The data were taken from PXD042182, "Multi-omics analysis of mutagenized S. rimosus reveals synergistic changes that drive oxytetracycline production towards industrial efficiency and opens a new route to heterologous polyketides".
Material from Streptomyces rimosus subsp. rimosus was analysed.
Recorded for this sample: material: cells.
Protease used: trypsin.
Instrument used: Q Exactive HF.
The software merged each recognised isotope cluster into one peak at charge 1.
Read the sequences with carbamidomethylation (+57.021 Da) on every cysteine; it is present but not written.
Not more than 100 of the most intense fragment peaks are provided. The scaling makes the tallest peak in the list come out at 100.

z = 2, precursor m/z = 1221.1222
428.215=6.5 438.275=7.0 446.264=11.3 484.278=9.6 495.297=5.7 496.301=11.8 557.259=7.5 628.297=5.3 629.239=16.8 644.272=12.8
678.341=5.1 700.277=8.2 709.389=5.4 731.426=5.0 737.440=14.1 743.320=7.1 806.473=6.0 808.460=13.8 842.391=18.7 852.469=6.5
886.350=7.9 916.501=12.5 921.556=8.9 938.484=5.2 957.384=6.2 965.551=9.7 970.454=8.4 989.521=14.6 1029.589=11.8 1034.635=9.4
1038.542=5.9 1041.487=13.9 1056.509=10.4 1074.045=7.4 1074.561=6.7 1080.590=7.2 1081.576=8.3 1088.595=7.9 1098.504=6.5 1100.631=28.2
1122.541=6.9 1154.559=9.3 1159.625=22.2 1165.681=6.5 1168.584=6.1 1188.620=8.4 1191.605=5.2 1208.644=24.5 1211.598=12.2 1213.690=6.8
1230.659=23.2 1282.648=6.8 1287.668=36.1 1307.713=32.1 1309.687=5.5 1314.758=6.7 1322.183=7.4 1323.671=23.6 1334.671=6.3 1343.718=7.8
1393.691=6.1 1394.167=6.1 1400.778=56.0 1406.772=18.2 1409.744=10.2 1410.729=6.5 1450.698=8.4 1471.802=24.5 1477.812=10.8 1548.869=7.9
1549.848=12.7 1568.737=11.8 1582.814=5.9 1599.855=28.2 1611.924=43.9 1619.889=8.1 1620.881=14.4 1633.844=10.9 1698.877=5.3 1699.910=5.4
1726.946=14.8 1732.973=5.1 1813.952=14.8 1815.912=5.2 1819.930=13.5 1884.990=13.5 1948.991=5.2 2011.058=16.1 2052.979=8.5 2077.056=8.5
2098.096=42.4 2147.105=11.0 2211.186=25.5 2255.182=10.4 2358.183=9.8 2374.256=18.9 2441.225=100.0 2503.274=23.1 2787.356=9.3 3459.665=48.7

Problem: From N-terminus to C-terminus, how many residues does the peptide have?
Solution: Residues: 24.

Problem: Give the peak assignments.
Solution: y7+ (731.426); y9+ +EE (989.521); y10+ +V (1088.595); y11+ +A (1159.625); y12+ +A (1230.659); y13+ +L (1343.718); y14+ +G (1400.778); y15+ +A (1471.802); y16+ +Q (1599.855); y18+ +DV (1813.952); y19+ +A (1884.990); b4+ (428.215); b5+ +E (557.259); b6+ +A (628.297); b7+ +D (743.320); b8+ +V (842.391); b9+ +Q (970.454); b10+ +A (1041.487); b11+ +G (1098.504); b12+ +L (1211.598); b13+ +A (1282.648); y16-NH3+ (1582.814)

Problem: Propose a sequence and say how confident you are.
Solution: DQALEADVQAGLAAVEEGLLEATK
Confidence: 0.99

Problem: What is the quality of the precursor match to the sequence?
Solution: Calculation gives m/z 1221.1239, hence an error of -1.4 ppm.

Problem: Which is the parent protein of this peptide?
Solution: Octaprenyl-diphosphate synthase (ispB2, A0ABY3Z4D4), residues 13 to 36.

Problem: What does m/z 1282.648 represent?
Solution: Peak m/z 1282.648 -> b13+: the first 13 residues (DQALEADVQAGLA), charge 1+.